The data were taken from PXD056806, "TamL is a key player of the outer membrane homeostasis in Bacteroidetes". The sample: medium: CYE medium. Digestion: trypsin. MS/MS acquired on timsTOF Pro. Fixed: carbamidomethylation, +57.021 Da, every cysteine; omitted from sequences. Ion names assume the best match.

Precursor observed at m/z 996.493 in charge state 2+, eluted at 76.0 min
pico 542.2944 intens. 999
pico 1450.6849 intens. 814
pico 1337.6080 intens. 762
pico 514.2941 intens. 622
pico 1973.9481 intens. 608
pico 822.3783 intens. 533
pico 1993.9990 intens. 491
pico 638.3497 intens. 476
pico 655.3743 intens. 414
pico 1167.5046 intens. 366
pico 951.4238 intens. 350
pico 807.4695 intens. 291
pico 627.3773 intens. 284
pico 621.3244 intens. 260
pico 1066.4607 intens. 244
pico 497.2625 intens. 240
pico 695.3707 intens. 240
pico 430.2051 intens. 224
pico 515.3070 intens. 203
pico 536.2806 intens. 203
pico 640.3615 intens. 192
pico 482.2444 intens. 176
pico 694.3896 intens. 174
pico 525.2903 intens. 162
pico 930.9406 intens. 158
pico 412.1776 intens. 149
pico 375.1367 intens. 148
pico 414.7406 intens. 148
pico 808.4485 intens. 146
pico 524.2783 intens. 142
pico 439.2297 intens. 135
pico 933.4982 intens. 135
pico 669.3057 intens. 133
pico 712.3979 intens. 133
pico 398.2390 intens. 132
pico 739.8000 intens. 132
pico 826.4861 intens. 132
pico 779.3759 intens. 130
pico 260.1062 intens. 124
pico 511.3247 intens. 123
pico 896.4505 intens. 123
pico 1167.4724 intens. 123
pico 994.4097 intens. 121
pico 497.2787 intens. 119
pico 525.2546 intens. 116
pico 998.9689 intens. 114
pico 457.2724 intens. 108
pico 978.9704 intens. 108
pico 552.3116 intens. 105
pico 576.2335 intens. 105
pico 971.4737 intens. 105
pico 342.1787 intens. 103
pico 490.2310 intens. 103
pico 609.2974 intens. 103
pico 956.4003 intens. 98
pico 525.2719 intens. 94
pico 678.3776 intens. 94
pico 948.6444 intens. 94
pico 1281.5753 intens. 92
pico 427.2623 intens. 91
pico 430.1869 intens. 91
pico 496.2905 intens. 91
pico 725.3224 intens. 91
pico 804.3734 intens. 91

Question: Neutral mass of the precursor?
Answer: Neutral mass = 2 × (m/z − 1.00728) = 1990.971 Da.

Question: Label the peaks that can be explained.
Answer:
482.2444  y(4)
725.3224  y(6) +NE
822.3783  y(7) +P
951.4238  y(8) +E
1066.4607  y(9) +D
1167.5046  y(10) +T
1337.6080  y(12) +GL
669.3057  y(12) 2+
1450.6849  y(13) +I
542.2944  b(5)
655.3743  b(6) +I
712.3979  b(7) +G
804.3734  y(7)-H2O
412.1776  b(4)-NH3
524.2783  b(5)-H2O
525.2719  b(5)-NH3
638.3497  b(6)-NH3
694.3896  b(7)-H2O
695.3707  b(7)-NH3
807.4695  b(8)-H2O
808.4485  b(8)-NH3
342.1787  int LNN
398.2390  int NIIG

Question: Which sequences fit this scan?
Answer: SLNNIIGLTDEPNEMFGK, probability 0.99

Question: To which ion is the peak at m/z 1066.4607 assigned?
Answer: Identity of m/z 1066.4607: y(9) - the last 9 residues (DEPNEMFGK), charge 1+.

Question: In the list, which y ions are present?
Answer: y4, y6, y7, y8, y9, y10, y12 and y13.

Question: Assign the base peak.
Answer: The annotation at m/z 542.2944 is b(5), which stands for the first 5 residues (SLNNI), charge 1+.

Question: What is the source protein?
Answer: Tyrosine--tRNA ligase (SAMN05444388_104199, A0A1M5MKE5), residues 230 to 247.